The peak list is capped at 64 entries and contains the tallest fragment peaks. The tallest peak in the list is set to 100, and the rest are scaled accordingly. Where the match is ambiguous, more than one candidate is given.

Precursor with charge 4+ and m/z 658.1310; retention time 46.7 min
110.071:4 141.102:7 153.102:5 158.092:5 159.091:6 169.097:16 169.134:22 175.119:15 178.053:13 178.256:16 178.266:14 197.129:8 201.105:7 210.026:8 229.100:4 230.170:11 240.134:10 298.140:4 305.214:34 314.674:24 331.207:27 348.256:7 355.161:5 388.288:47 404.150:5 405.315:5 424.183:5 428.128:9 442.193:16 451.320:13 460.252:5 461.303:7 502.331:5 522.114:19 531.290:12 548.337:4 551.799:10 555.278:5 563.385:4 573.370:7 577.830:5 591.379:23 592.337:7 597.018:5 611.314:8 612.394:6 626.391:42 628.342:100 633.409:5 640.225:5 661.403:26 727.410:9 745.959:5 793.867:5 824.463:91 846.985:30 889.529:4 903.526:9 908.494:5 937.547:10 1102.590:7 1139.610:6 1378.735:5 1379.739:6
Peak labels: int. PA-CO = 141.10 | y1-NH3 = 158.09 | int. PA = 169.10 | int. PV-CO = 169.13 | y1 = 175.12 | int. PV = 197.13 | int. PM-CO = 201.11 | int. PM = 229.10 | int. PAA = 240.13 | int. PAE = 298.14 | tag ion = 305.21 | y6++ = 314.67 | y3 = 331.21 | int. PAEG = 355.16 | int. PAASD = 442.19 | y4 = 460.25 | y5 = 531.29 | int. PAASDL = 555.28 | a3 = 563.39 | b3-H2O = 573.37 | b3 = 591.38 | y6-NH3 = 611.31 | b6++ = 626.39 | y6 = 628.34 | int. K[+304.2071]PM = 661.40 | y7 = 727.41 | b9++ = 745.96 | y8 = 824.46 | b11++ = 846.99 | b12++ = 903.53 | y9 = 937.55 | y11 = 1139.61 | y14 = 1378.74 | y14 iso1 = 1379.74
Top hit: ASK[+304.2071]PMK[+304.2071]PAASDLPVPAEGVR
Match probability: 99%
Modified residues: a TMTpro tag on K3 and a TMTpro tag on K6; Elemental formula: C104[13C]14H199N27[15N]4O33S; Theoretical neutral mass: 2628.4918 Da; Matched intensity: 69%; Backbone bonds with an ion: 11 of 19; Protein match: Caldesmon 1 (Cald1, E9QA15); Neutral mass: 2628.495 Da; Residues the ladder does not order: A1-K3, P4-K6, P7-A9, S10-D11, G18-V19

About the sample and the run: Species sampled: Mus musculus. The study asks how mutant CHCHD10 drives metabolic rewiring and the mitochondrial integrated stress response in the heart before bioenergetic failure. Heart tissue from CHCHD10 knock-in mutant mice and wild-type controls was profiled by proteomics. Conditions of this sample: material: heart. Digest: trypsin. How were the spectra acquired? On Orbitrap Fusion Lumos, using HCD.